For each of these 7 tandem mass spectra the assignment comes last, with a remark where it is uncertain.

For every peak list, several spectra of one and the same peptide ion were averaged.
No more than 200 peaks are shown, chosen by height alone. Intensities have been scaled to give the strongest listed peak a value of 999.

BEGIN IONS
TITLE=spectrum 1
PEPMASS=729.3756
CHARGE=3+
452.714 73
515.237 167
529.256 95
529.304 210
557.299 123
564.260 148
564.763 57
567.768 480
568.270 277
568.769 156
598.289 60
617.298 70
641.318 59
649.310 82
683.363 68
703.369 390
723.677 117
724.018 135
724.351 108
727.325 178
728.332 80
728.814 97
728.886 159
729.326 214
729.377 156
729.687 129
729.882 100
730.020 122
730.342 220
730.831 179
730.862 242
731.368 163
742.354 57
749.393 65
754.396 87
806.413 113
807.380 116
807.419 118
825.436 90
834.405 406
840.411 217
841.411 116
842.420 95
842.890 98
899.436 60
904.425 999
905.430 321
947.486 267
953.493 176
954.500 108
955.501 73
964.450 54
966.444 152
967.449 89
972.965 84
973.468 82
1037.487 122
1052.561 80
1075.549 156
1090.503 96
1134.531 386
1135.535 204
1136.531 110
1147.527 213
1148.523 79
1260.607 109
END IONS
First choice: GAAAGAAQEILVPAC(+57.02)GSSVLSEK
Confidence: 0.90
Modifications: carbamidomethylation on C15 | Matched intensity: 35%
Ions assigned:
749.393  y7
806.413  y8
966.444  y9
1037.487  y10
1134.531  y11
567.768  y11 2+
617.298  y12 2+
598.289  b8
727.325  b9
840.411  b10
953.493  b11
1052.561  b12
729.377  precursor 3+
568.270  y11 2+ 13C
568.769  y11 2+ 13C2
728.332  b9 13C
807.419  y8 13C
841.411  b10 13C
842.420  b10 13C2
954.500  b11 13C
955.501  b11 13C2
967.449  y9 13C
1135.535  y11 13C
1136.531  y11 13C2

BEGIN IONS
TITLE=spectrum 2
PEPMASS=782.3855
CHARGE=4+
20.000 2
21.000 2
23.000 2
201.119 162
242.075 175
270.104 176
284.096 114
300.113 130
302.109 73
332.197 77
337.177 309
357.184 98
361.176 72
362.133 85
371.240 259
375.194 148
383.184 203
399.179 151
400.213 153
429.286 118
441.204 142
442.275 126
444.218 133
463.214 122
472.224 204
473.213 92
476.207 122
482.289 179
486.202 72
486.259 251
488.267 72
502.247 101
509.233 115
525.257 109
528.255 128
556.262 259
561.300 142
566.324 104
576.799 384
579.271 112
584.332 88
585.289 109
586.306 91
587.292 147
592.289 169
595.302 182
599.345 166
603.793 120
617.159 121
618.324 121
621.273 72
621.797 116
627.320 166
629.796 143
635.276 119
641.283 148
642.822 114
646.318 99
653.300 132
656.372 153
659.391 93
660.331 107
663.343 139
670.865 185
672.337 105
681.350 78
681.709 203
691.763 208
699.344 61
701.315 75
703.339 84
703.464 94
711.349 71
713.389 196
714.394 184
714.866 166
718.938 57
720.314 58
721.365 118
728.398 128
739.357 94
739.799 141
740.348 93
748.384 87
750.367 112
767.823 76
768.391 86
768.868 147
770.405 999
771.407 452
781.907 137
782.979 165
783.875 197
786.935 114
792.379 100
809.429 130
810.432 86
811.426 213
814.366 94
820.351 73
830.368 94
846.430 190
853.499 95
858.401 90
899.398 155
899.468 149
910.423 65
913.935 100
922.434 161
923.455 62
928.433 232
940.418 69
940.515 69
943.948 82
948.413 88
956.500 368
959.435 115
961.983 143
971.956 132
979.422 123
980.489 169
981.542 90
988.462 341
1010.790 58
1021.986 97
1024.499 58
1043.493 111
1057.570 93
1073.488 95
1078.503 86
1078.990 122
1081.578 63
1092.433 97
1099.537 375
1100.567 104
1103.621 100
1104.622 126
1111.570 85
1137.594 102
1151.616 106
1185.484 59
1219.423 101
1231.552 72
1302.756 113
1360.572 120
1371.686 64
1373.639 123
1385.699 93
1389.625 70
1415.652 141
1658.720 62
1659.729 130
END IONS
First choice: DWGLIDEVIEN(+0.98)RPASFMPDGIGGGLDVPR
Confidence: 0.90
Modifications: deamidation on N11 | Matched intensity: 27%
Ions assigned:
371.240  y3
486.259  y4
599.345  y5
656.372  y6
713.389  y7
357.184  y7 2+
770.405  y8
940.515  y10
528.255  y11 2+
576.799  y12 2+
1043.493  y20 2+
923.455  y26 3+
302.109  b2
472.224  b4
585.289  b5
928.433  b8
721.365  b12 2+
922.434  b16 2+
750.367  y15-H2O 2+
284.096  b2-H2O
910.423  b8-H2O
913.935  b16-NH3 2+
979.422  b17-NH3 2+
444.218  a4
270.104  PDG internal
383.184  PDGI internal
714.394  y7 13C
771.407  y8 13C

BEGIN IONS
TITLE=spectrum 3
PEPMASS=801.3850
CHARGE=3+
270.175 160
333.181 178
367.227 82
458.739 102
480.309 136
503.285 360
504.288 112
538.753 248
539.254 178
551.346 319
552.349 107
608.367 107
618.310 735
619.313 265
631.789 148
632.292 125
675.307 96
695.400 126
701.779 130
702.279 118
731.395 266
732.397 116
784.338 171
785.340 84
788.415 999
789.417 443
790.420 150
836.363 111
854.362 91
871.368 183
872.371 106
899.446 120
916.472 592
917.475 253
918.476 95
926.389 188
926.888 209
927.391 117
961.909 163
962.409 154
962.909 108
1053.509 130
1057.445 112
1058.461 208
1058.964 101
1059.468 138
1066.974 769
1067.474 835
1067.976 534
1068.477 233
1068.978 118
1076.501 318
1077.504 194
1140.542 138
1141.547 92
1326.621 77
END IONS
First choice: GLVPLAGSNN(+0.98)ESWC(+57.02)QGLDGLASR
Confidence: 0.55
Competing matches: GLVPLAGSN(+0.98)NESWC(+57.02)QGLDGLASR, probability 0.40
Ions assigned, taking the likeliest candidate:
333.181  y3
503.285  y5
618.310  y6
731.395  y7
788.415  y8
916.472  y9
458.739  y9 2+
1076.501  y10
538.753  y10 2+
631.789  y11 2+
675.307  y12 2+
854.362  y15 2+
926.389  y17 2+
961.909  y18 2+
1066.974  y20 2+
270.175  b3
367.227  b4
480.309  b5
551.346  b6
608.367  b7
695.400  b8
1053.509  b11
1140.542  b12
1326.621  b13
899.446  y9-NH3
1058.461  y20-NH3 2+
504.288  y5 13C
539.254  y10 2+ 13C
552.349  b6 13C
619.313  y6 13C
632.292  y11 2+ 13C
732.397  y7 13C
789.417  y8 13C
790.420  y8 13C2
917.475  y9 13C
918.476  y9 13C2
926.888  y17 2+ 13C
927.391  y17 2+ 13C2
962.409  y18 2+ 13C
962.909  y18 2+ 13C2
1058.964  y20-NH3 2+ 13C
1059.468  y20-NH3 2+ 13C2
1067.474  y20 2+ 13C
1067.976  y20 2+ 13C2
1068.477  y20 2+ 13C3
1077.504  y10 13C
1141.547  b12 13C

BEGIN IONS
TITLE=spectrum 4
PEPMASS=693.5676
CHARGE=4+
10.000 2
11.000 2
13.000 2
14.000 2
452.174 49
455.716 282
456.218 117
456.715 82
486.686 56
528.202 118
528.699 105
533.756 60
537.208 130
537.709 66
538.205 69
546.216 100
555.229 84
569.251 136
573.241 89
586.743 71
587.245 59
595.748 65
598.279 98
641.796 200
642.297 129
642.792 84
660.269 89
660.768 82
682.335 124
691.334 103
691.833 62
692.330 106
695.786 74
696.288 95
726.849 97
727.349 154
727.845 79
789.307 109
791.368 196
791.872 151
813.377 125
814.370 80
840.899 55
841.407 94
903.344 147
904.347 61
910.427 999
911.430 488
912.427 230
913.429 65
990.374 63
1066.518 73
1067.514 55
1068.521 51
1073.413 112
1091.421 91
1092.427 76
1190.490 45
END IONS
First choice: FTHC(+57.02)GWNSTVEAVSEGVPMIC(+57.02)HPR
Confidence: 0.99
Modifications: carbamidomethylation on C4 and carbamidomethylation on C21 | Matched intensity: 91%
Ions assigned:
569.251  y4
682.335  y5
813.377  y6
910.427  y7
455.716  y7 2+
1066.518  y9
533.756  y9 2+
598.279  y10 2+
641.796  y11 2+
691.334  y12 2+
726.849  y13 2+
791.368  y14 2+
840.899  y15 2+
789.307  b6
903.344  b7
452.174  b7 2+
990.374  b8
1091.421  b9
1190.490  b10
595.748  b10 2+
660.269  b11 2+
695.786  b12 2+
486.686  b8-H2O 2+
1073.413  b9-H2O
537.208  b9-H2O 2+
586.743  b10-H2O 2+
456.218  y7 2+ 13C
456.715  y7 2+ 13C2
537.709  b9-H2O 2+ 13C
538.205  b9-H2O 2+ 13C2
587.245  b10-H2O 2+ 13C
642.297  y11 2+ 13C
642.792  y11 2+ 13C2
660.768  b11 2+ 13C
691.833  y12 2+ 13C
696.288  b12 2+ 13C
727.349  y13 2+ 13C
727.845  y13 2+ 13C2
791.872  y14 2+ 13C
814.370  y6 13C
841.407  y15 2+ 13C
904.347  b7 13C
911.430  y7 13C
912.427  y7 13C2
913.429  y7 13C3
1067.514  y9 13C
1068.521  y9 13C2
1092.427  b9 13C

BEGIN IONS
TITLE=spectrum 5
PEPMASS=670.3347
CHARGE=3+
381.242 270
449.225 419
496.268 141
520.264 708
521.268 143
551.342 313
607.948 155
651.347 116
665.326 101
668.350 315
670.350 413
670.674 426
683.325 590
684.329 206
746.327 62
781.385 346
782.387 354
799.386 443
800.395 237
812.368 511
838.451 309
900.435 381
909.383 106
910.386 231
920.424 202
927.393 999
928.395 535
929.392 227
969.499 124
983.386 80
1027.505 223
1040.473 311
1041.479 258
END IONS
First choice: GLPLAVDATMIDEYASQSK
Confidence: 0.99
Modifications: none | Matched intensity: 61%
Ions assigned:
449.225  y4
520.264  y5
683.325  y6
812.368  y7
927.393  y8
1040.473  y9
381.242  b4
551.342  b6
838.451  b9
969.499  b10
665.326  y6-H2O
909.383  y8-H2O
496.268  PLAVD internal
521.268  y5 13C
684.329  y6 13C
928.395  y8 13C
929.392  y8 13C2
1041.479  y9 13C

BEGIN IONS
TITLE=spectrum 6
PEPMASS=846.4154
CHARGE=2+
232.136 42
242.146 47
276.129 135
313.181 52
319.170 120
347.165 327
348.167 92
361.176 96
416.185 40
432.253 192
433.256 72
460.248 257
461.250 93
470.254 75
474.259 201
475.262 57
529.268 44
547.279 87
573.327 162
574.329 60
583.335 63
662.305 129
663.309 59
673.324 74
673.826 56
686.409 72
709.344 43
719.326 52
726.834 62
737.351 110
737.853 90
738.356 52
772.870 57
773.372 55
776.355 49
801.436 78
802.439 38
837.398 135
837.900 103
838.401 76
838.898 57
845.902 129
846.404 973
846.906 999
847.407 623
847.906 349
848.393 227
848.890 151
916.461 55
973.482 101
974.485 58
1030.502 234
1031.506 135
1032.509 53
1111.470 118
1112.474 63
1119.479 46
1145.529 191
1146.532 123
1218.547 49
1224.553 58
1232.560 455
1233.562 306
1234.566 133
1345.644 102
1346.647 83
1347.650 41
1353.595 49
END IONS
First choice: FAGAISDGGDDIVLEGR
Confidence: 0.99
Modifications: none | Matched intensity: 88%
Ions assigned:
232.136  y2
361.176  y3
474.259  y4
573.327  y5
686.409  y6
801.436  y7
916.461  y8
973.482  y9
1030.502  y10
1145.529  y11
1232.560  y12
1345.644  y13
673.324  y13 2+
737.351  y15 2+
772.870  y16 2+
276.129  b3
347.165  b4
460.248  b5
547.279  b6
662.305  b7
719.326  b8
1119.479  b12
1218.547  b13
529.268  b6-H2O
319.170  a4
432.253  a5
837.398  precursor-H2O 2+
846.404  precursor 2+
242.146  GAI internal
313.181  AGAI internal
348.167  b4 13C
433.256  a5 13C
461.250  b5 13C
475.262  y4 13C
574.329  y5 13C
663.309  b7 13C
673.826  y13 2+ 13C
737.853  y15 2+ 13C
738.356  y15 2+ 13C2
773.372  y16 2+ 13C
802.439  y7 13C
837.900  precursor-H2O 2+ 13C
838.401  precursor-H2O 2+ 13C2
838.898  precursor-H2O 2+ 13C3
846.906  precursor 2+ 13C
847.407  precursor 2+ 13C2
847.906  precursor 2+ 13C3
974.485  y9 13C
1031.506  y10 13C
1032.509  y10 13C2
1146.532  y11 13C
1233.562  y12 13C
1234.566  y12 13C2
1346.647  y13 13C
1347.650  y13 13C2

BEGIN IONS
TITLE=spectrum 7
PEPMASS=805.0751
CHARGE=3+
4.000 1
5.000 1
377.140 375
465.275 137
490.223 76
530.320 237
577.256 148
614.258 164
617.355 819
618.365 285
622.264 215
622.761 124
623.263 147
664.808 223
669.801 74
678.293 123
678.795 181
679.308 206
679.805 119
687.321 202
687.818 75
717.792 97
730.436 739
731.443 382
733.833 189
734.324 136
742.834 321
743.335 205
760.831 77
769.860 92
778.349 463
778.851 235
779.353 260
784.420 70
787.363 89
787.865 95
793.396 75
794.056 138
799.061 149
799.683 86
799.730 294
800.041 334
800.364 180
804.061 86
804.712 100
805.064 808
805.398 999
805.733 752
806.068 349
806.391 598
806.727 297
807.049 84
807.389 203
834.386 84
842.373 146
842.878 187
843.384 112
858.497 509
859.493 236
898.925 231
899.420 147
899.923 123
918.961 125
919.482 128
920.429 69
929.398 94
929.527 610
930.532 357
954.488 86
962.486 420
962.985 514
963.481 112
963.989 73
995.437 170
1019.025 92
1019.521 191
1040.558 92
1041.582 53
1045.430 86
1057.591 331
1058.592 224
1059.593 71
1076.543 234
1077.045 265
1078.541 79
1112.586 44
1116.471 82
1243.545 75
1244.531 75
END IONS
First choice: FNDLSTNHN(+0.98)AQLQAQISALQAK
Confidence: 0.60
Competing matches: FNDLSTNHNAQ(+0.98)LQAQISALQAK, probability 0.30; FNDLSTN(+0.98)HNAQLQAQISALQAK, probability 0.10
Ions assigned, taking the likeliest candidate:
530.320  y5
617.355  y6
730.436  y7
858.497  y8
929.527  y9
465.275  y9 2+
1057.591  y10
918.961  y17 2+
962.486  y18 2+
1019.025  y19 2+
1076.543  y20 2+
377.140  b3
490.223  b4
577.256  b5
678.293  b6
929.398  b8
622.264  b11 2+
678.795  b12 2+
742.834  b13 2+
778.349  b14 2+
842.373  b15 2+
898.925  b16 2+
1040.558  y10-NH3
669.801  b12-H2O 2+
733.833  b13-H2O 2+
734.324  b13-NH3 2+
799.061  precursor-H2O 3+
805.064  precursor 3+
618.365  y6 13C
622.761  b11 2+ 13C
623.263  b11 2+ 13C2
679.308  b12 2+ 13C
679.805  b12 2+ 13C2
731.443  y7 13C
743.335  b13 2+ 13C
778.851  b14 2+ 13C
779.353  b14 2+ 13C2
805.398  precursor 3+ 13C
805.733  precursor 3+ 13C2
806.068  precursor 3+ 13C3
842.878  b15 2+ 13C
843.384  b15 2+ 13C2
859.493  y8 13C
899.420  b16 2+ 13C
899.923  b16 2+ 13C2
930.532  y9 13C
962.985  y18 2+ 13C
963.481  y18 2+ 13C2
963.989  y18 2+ 13C3
1019.521  y19 2+ 13C
1058.592  y10 13C
1059.593  y10 13C2
1077.045  y20 2+ 13C

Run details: In terms of species, the sample is from Zea mays. Ions fragmented via CID.